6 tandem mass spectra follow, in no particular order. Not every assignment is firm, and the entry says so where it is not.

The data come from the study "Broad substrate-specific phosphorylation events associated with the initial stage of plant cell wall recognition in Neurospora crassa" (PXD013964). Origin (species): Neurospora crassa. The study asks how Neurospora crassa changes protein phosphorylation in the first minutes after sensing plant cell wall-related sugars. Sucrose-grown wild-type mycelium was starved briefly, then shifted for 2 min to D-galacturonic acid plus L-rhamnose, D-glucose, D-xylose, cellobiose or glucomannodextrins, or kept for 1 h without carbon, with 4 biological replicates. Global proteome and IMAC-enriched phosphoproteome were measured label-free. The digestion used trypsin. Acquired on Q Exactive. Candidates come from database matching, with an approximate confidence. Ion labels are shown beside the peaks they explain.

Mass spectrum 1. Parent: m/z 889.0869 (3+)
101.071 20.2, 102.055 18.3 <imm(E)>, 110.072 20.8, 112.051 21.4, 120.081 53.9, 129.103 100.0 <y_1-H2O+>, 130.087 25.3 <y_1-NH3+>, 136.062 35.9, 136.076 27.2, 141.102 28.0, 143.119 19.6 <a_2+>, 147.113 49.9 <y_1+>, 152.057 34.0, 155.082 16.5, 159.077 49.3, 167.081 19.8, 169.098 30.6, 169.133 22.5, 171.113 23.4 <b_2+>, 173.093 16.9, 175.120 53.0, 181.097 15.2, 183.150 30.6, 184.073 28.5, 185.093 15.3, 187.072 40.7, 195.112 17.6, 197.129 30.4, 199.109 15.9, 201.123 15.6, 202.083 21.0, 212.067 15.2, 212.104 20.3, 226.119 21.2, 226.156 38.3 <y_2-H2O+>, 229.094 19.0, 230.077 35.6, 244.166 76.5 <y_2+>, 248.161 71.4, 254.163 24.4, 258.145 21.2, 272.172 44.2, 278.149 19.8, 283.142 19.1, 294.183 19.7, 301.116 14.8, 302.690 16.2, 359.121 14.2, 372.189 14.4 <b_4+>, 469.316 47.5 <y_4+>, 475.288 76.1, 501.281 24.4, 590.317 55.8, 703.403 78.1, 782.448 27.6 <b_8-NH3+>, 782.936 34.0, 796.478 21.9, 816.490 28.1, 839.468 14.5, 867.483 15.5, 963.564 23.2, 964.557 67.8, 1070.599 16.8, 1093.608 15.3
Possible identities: {"VANSIVSKEPADM[Oxidation]ST[Phospho]PELDDPKPK isolated at M+1": "doubtful", "VANSIVSKEPADM[Oxidation]S[Phospho]TPELDDPKPK isolated at M+1": "doubtful", "VANSIVS[Phospho]KEPADM[Oxidation]STPELDDPKPK isolated at M+1": "doubtful"}

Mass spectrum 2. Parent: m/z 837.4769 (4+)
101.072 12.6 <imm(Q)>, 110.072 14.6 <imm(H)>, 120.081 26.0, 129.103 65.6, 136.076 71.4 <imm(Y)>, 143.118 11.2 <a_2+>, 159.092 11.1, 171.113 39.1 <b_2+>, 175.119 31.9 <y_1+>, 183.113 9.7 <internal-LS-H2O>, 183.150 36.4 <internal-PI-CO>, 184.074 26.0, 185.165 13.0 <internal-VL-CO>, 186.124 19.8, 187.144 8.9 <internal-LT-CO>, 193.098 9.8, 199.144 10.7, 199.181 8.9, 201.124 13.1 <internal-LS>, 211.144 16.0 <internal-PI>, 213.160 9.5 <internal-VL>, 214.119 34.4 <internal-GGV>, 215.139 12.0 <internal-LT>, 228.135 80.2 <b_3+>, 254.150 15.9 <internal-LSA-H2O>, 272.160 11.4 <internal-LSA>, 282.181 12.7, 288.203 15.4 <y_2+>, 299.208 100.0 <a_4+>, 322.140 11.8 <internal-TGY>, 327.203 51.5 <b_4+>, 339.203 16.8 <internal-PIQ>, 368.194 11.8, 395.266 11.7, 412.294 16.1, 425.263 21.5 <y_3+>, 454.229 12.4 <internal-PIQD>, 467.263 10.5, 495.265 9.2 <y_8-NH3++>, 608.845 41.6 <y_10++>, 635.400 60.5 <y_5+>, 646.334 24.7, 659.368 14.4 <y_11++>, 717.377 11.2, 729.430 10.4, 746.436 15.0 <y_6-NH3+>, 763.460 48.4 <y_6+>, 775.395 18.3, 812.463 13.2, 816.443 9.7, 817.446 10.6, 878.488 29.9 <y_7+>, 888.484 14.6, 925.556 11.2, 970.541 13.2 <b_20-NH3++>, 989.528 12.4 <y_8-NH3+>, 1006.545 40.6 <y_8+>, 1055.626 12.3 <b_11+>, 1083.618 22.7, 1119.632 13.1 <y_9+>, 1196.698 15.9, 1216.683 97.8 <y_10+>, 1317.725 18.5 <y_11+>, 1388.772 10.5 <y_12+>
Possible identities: {"LGGVLSALSTRPGSLLLTGYATPIQDQPLHIR isolated at M+2": "fairly confident"}
Modified residues: none
Molecular formula: C150H250N42O44
Intensity explained: 73%

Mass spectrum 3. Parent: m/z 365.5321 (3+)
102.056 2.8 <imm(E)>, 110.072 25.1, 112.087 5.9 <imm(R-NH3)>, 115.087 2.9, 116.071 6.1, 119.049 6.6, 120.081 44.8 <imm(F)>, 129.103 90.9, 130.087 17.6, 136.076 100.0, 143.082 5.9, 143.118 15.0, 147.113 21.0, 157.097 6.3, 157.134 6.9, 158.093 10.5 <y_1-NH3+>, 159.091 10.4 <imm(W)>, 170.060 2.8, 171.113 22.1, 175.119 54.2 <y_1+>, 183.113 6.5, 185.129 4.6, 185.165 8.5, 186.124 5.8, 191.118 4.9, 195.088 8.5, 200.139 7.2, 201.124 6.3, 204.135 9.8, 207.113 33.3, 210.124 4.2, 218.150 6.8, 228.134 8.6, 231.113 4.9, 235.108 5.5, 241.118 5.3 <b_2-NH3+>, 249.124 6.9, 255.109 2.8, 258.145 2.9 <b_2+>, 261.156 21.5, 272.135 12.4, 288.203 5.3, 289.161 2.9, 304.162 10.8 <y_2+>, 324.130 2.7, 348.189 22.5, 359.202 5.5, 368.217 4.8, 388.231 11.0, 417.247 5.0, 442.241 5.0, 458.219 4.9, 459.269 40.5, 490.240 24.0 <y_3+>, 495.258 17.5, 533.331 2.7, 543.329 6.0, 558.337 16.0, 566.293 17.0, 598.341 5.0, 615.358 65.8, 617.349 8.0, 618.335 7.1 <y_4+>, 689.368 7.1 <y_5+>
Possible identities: {"KEFAKWER isolated at M+1": "confident"}
Modified residues: none
Molecular formula: C51H76N14O13
Intensity explained: 20%

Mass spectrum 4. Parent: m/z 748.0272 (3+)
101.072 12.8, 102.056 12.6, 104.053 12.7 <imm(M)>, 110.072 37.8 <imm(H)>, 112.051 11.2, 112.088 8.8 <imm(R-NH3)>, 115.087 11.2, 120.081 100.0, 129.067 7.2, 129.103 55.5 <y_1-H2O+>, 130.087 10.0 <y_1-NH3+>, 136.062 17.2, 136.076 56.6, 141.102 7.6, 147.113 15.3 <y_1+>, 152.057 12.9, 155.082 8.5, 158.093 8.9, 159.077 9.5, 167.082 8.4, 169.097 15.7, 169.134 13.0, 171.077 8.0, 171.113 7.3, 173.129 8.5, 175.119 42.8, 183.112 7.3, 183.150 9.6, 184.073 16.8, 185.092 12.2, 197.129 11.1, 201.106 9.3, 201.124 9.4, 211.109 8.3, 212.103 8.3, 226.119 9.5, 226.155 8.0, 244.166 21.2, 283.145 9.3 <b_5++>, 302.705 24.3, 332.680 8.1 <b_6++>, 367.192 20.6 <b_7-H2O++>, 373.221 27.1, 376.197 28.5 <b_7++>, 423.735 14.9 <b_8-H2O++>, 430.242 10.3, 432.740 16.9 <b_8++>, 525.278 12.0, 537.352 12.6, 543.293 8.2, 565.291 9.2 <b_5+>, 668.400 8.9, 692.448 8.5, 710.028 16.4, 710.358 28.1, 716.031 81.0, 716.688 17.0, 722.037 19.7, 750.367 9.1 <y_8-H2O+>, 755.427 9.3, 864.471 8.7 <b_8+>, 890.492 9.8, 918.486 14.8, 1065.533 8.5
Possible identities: {"SSRPHVSLLTS[Phospho]PMSSTSGTTK isolated at M+1": "doubtful", "SSRPHVSLLT[Phospho]SPMSSTSGTTK isolated at M+1": "doubtful", "SSRPHVSLLTSPMS[Phospho]STSGTTK isolated at M+1": "doubtful", "SSRPHVSLLTSPMSS[Phospho]TSGTTK isolated at M+1": "doubtful"}

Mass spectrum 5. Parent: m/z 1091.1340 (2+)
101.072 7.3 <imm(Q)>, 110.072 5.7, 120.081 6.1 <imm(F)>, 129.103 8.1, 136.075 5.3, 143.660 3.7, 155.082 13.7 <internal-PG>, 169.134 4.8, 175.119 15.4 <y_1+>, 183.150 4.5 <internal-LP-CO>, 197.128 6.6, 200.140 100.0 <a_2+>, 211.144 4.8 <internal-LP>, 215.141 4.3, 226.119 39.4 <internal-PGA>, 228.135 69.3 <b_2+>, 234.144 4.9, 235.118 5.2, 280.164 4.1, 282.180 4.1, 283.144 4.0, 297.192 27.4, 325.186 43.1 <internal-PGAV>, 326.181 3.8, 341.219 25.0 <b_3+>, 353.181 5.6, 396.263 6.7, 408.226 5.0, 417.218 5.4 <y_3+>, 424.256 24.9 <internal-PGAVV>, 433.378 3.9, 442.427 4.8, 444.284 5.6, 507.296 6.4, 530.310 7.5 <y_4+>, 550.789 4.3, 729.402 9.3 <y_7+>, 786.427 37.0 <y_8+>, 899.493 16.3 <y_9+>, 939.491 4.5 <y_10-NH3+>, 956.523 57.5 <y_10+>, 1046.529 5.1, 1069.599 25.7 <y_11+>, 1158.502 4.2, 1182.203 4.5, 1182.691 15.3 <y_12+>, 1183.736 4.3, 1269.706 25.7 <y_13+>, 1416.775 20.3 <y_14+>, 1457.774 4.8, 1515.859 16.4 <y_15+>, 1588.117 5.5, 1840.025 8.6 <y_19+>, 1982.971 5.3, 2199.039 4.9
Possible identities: {"NILPGAVVFSLLGLGGAALQNR isolated at M+1": "confident"}
Modified residues: none
Molecular formula: C99H166N28O27
Intensity explained: 78%

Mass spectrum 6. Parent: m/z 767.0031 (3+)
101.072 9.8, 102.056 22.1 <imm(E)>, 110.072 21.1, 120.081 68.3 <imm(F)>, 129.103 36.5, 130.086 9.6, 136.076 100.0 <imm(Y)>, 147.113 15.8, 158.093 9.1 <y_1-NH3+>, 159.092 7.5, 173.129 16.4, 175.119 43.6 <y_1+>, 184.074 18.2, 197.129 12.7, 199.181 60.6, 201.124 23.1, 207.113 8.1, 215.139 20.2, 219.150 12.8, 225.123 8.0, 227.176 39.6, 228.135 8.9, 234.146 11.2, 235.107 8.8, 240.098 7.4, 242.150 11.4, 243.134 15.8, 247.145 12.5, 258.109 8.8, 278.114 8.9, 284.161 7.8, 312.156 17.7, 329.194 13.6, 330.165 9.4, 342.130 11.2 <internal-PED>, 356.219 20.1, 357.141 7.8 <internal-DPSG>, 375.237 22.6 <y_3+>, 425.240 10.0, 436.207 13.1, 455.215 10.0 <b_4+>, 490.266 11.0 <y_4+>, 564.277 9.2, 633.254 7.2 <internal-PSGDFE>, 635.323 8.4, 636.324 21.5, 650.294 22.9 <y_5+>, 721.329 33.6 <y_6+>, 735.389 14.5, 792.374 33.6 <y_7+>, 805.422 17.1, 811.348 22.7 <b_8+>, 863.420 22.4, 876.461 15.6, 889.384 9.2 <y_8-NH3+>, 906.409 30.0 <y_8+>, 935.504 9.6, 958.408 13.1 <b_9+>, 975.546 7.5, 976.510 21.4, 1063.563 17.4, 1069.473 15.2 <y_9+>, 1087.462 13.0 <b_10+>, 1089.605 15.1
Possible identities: {"LPEDPSGDFEAAYNAAC[Carbamidomethyl]DSIR isolated at M+1": "confident"}
Modified residues: carbamidomethylation on C17
Molecular formula: C97H144N26O37S
Intensity explained: 42%